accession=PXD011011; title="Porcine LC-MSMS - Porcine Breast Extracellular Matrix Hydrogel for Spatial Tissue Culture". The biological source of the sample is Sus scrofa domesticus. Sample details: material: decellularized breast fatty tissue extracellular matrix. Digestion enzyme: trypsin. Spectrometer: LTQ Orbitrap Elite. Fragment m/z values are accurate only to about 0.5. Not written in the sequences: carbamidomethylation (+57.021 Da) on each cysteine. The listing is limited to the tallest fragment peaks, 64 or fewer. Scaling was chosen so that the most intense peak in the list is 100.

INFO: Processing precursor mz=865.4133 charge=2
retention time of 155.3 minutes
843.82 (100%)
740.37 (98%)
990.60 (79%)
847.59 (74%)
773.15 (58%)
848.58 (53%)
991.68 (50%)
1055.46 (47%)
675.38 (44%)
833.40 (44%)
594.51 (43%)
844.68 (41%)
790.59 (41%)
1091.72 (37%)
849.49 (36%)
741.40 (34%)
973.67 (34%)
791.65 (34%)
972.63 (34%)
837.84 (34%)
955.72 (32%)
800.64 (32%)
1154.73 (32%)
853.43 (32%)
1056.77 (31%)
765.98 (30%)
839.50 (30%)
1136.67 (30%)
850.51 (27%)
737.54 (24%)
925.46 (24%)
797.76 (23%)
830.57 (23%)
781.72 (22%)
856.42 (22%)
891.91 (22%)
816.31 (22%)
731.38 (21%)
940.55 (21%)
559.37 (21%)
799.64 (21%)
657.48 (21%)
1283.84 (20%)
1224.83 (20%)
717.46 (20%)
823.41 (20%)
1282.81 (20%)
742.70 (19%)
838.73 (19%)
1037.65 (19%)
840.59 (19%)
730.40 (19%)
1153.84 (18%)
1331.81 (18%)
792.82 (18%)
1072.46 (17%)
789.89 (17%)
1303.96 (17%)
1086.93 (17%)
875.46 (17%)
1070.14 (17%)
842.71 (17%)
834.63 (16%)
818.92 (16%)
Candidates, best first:
* FVSEIVDTVYEGGDSI: good
Modifications: none
Elemental formula: C77H116N16O29
Calculated monoisotopic mass: 1728.8094 Da
Share of listed intensity explained: 29%
Bonds covered: 6 of 15
Peptide ends: one end was not made by the enzyme
Peak assignments: 740.37 [y7], 839.50 [y8 +V], 940.55 [y9 +T], 1055.46 [y10 +D], 1154.73 [y11 +V], 675.38 [b6], 790.59 [b7 +D], 990.60 [b9 +TV], 1282.81 [b11 +YE], 657.48 [b6-18], 559.37 [y6-18 or b5-17], 856.42 [parent-18^2], 741.40 [y7 iso1], 840.59 [y8 iso1], 991.68 [b9 iso1]